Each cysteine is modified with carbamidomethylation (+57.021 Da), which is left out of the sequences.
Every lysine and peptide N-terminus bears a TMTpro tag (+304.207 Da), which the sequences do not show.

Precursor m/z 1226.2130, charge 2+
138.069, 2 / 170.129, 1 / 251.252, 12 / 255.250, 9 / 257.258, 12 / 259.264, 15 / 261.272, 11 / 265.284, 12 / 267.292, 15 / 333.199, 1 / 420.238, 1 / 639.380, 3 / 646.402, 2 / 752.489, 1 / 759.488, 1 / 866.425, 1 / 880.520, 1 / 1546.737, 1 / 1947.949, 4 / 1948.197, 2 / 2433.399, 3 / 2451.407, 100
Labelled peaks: 420.24: b1, 646.40: b3, 759.49: b4, 2451.41: precursor
Putative IDs:
#1 DIILQSNPLLEAFGNAK, toss-up, 60%
Measured neutral mass: 2450.411 Da

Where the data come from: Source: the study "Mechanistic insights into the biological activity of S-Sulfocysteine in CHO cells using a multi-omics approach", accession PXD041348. The analysed material came from Cricetulus griseus. Conditions of this sample: run type: fraction series; strain: CHO-K1 GS; material: cells; extract: tryptic peptides, high pH reversed-phase fraction; fraction: fraction 4. Enzyme used for proteolysis: trypsin. What were the spectra measured on? timsTOF Pro.